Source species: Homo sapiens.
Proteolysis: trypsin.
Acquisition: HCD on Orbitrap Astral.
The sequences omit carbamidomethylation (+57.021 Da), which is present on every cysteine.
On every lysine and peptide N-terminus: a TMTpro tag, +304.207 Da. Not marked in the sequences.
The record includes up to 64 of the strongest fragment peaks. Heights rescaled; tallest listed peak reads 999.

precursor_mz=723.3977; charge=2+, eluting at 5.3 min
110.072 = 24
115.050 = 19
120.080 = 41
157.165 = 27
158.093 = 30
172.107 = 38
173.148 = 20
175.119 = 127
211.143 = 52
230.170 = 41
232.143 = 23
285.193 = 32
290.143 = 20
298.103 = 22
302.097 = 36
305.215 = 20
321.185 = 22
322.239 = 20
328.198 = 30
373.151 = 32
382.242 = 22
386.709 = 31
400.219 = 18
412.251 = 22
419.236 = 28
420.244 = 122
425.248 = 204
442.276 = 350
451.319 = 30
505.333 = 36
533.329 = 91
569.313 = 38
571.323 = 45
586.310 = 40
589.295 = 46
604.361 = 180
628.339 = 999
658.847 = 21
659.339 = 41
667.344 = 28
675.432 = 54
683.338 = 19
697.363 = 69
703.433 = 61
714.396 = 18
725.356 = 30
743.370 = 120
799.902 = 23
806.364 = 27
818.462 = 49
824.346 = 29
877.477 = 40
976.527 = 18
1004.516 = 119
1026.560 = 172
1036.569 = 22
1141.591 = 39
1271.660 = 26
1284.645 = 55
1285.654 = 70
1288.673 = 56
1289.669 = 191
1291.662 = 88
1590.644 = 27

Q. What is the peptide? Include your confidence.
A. DIAVDGEPLGR
Est. probability: 99%

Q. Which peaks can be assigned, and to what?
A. 628.34 y6; 442.28 y4; 425.25 y4-NH3; 604.36 b3; 1026.56 y10; 175.12 y1; 420.24 b1; 743.37 y7; 1004.52 b7; 533.33 b2; 703.43 b4; 211.14 int(PL); 818.46 b5; 571.32 y5; 505.33 a2; 302.10 int(DGE); 158.09 y1-NH3; 725.36 y7-H2O; 328.20 y3-NH3; 1271.66 b10; 232.14 y2; 305.22 cleaved tag; 714.40 precursor-H2O++; 976.53 a7

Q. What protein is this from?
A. Peptidyl-prolyl cis-trans isomerase A (PPIA, P62937), residues 9 to 19.

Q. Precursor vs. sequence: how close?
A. Theory gives m/z 723.3996; the error is then -2.6 ppm.